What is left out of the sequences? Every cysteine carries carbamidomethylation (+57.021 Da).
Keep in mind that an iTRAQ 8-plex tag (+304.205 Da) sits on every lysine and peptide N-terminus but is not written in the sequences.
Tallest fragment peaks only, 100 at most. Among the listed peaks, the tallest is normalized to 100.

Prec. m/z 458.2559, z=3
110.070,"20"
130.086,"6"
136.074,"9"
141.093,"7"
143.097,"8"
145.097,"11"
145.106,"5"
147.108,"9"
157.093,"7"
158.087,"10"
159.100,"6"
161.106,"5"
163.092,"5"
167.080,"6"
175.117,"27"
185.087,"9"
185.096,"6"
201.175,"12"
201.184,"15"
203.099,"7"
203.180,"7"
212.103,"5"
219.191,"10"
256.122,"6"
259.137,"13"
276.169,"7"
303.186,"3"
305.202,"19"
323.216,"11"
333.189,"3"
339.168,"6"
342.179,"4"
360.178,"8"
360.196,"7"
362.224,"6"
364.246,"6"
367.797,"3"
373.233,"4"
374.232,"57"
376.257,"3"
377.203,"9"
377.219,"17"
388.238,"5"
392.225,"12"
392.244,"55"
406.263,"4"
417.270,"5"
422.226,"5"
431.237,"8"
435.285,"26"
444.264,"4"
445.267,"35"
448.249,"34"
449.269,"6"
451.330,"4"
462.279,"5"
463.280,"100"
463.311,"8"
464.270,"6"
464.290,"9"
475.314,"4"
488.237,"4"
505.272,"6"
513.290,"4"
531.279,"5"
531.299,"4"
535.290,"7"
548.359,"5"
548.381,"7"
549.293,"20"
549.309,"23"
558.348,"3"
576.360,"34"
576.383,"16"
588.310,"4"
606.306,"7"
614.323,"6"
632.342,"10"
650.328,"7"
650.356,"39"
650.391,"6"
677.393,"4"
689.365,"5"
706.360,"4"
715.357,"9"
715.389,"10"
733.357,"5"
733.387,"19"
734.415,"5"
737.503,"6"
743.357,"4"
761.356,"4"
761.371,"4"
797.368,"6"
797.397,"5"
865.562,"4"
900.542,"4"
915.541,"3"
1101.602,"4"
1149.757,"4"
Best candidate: SAIM(+15.99)TTATTR
Certainty: high
Matched intensity: 42%
Observed mass: 1371.746 Da
Order not shown by the fragments: none
Peak identities: 175.117 -> y1, 259.137 -> y2-NH3, 276.169 -> y2, 364.246 -> a1, 377.219 -> y3, 392.244 -> b1, 435.285 -> a2, 445.267 -> b2-H2O, 448.249 -> y4, 463.280 -> b2, 531.279 -> y5-H2O, 548.381 -> a3, 549.293 -> y5, 558.348 -> b3-H2O, 576.360 -> b3, 632.342 -> y6-H2O, 650.356 -> y6, 797.368 -> y7

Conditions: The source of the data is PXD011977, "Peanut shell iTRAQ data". The sample analysed here came from Arachis hypogaea. Recorded for this sample: run type: fraction series; material: shell; extract: high-pH reversed-phase peptide fraction; itraq channels: mixed treatment conditions. Enzyme used for proteolysis: trypsin. Mass spectrometer used: TripleTOF 5600.